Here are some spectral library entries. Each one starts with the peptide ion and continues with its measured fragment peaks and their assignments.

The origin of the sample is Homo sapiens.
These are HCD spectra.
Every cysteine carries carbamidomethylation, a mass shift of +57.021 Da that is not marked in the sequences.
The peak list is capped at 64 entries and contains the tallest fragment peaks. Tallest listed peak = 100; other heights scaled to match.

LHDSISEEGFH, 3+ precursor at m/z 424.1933
MZ = 102.0549 intensity = 25 ion = immonium E
MZ = 110.0711 intensity = 41 ion = immonium H
MZ = 110.2457 intensity = 2
MZ = 120.0804 intensity = 8 ion = immonium F
MZ = 130.0500 intensity = 2
MZ = 154.0485 intensity = 2
MZ = 156.0762 intensity = 100 ion = y1
MZ = 166.0606 intensity = 4
MZ = 171.0758 intensity = 4
MZ = 172.5535 intensity = 2
MZ = 189.0859 intensity = 15 ion = internal SE-CO
MZ = 199.0699 intensity = 4 ion = internal SE-H2O
MZ = 213.0871 intensity = 2
MZ = 214.7884 intensity = 2
MZ = 217.0810 intensity = 18 ion = internal SE
MZ = 226.6146 intensity = 21
MZ = 234.1231 intensity = 4
MZ = 236.1019 intensity = 9 ion = y4-H2O 2+
MZ = 241.0813 intensity = 10
MZ = 251.1495 intensity = 25 ion = b2
MZ = 253.0920 intensity = 8 ion = internal HD
MZ = 260.6460 intensity = 21
MZ = 269.6515 intensity = 21
MZ = 291.6168 intensity = 3
MZ = 303.1431 intensity = 10 ion = y2
MZ = 320.6216 intensity = 2
MZ = 325.1282 intensity = 4
MZ = 327.1639 intensity = 3 ion = b6 2+
MZ = 340.1236 intensity = 4 ion = internal HDS
MZ = 344.1401 intensity = 3 ion = y6-H2O 2+
MZ = 348.1638 intensity = 3 ion = b3-H2O
MZ = 360.1660 intensity = 33 ion = y3
MZ = 366.1737 intensity = 14 ion = b3
MZ = 368.1172 intensity = 4
MZ = 368.6842 intensity = 2
MZ = 435.1966 intensity = 19 ion = b4-H2O
MZ = 453.2075 intensity = 34 ion = b4
MZ = 470.2333 intensity = 4
MZ = 471.1950 intensity = 24 ion = y4-H2O
MZ = 489.2076 intensity = 23 ion = y4
MZ = 522.2241 intensity = 3
MZ = 538.2938 intensity = 8 ion = a5
MZ = 548.2817 intensity = 13 ion = b5-H2O
MZ = 566.2903 intensity = 12 ion = b5
MZ = 582.2316 intensity = 2
MZ = 600.2388 intensity = 10 ion = y5-H2O
MZ = 618.2498 intensity = 10 ion = y5
MZ = 635.3102 intensity = 10 ion = b6-H2O
MZ = 705.2778 intensity = 12 ion = y6
MZ = 811.8201 intensity = 2
MZ = 1239.4227 intensity = 2
Reliability: secure